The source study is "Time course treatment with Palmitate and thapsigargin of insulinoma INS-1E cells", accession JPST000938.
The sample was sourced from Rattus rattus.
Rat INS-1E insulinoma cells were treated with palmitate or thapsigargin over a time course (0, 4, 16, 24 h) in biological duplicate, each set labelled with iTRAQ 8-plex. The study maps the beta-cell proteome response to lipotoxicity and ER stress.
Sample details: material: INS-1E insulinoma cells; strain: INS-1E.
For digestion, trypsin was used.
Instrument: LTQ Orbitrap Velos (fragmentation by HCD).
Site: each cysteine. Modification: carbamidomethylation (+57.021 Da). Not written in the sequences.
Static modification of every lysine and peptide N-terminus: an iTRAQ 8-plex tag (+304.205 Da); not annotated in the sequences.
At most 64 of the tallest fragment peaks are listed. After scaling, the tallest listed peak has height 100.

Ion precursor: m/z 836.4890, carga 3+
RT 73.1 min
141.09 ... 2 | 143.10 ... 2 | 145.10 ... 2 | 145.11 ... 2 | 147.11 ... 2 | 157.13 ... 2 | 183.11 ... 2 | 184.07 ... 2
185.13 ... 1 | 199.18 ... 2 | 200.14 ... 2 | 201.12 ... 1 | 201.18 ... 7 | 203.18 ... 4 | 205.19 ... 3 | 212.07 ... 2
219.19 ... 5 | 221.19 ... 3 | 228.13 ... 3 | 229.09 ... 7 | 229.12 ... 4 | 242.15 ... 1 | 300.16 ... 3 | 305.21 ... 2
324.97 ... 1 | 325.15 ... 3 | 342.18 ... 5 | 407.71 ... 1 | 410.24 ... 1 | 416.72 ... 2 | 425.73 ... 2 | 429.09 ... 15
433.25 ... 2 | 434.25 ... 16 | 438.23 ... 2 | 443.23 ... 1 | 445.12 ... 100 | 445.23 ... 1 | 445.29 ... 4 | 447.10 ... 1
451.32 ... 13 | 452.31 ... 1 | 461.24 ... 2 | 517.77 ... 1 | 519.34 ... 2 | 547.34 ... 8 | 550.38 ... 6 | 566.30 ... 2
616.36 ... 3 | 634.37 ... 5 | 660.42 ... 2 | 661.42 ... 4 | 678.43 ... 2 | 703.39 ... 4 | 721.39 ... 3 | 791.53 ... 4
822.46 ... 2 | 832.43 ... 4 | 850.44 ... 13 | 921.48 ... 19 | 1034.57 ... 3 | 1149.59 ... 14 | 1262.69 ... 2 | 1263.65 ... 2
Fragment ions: 451.32: y1 +K | 550.38: y2 +V | 791.53: y4 +LQ | 434.25: b1 +E | 547.34: b2 +I | 634.37: b3 +S | 721.39: b4 +S | 850.44: b5 +E | 921.48: b6 +A | 1034.57: b7 +I | 1149.59: b8 +D | 1262.69: b9 +L | 660.42: y3-H2O | 661.42: y3-NH3 | 616.36: b3-H2O | 703.39: b4-H2O | 832.43: b5-H2O | 519.34: a2 | 300.16: AID internal | 342.18: INN internal | 305.21: whole tag
Rank 1: EISSEAIDLINNLLQVK 99%
Modified residues: only the fixed ones
Theoretical neutral mass: 2506.4468 Da
Matched intensity: 39%
Cleavages seen: 12 of 16
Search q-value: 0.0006
Neutral mass: 2506.445 Da
Order not fixed by the main ion series: I10-L13, L14-Q15